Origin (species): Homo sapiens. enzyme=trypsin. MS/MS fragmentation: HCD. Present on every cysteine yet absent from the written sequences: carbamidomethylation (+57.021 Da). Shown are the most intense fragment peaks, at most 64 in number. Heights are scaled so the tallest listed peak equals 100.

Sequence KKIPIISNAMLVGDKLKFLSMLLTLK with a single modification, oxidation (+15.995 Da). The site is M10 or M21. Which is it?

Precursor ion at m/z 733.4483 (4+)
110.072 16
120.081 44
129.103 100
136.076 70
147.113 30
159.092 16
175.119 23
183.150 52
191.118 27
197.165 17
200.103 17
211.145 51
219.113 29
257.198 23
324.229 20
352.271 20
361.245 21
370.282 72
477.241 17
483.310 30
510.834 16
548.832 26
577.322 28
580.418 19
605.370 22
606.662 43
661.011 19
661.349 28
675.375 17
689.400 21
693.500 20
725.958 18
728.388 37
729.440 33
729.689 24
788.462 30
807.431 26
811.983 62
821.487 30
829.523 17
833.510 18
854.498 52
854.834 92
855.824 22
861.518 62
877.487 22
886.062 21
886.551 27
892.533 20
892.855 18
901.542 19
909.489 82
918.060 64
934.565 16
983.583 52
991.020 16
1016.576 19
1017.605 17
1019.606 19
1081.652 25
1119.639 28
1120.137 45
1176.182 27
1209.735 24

y14²⁺ at 811.983, b16²⁺ at 861.518 and y16²⁺ at 918.060 can be matched with the modification on M21, but not with it on M10. The modification is on M21: KKIPIISNAMLVGDKLKFLSM[Oxidation]LLTLK.

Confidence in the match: 0.99
Fragment matches:
120.08,immonium F
129.10,b2²⁺
147.11,y1
183.15,internal IP-CO
211.15,internal IP
257.20,b2
324.23,internal IPI
352.27,b3-H2O
361.25,y3
370.28,b3
483.31,b9²⁺
548.83,b10²⁺
580.42,b5
605.37,b11²⁺
693.50,b6
725.96,y12²⁺
811.98,y14²⁺
821.49,y7
854.50,y23³⁺
854.83,y23³⁺ M+1
861.52,b16²⁺
886.06,y16-CH4SO²⁺
918.06,y16²⁺
934.57,y8
983.58,y17²⁺
1119.64,y20²⁺
1120.14,y20²⁺ M+1
1176.18,y21²⁺
1209.74,b11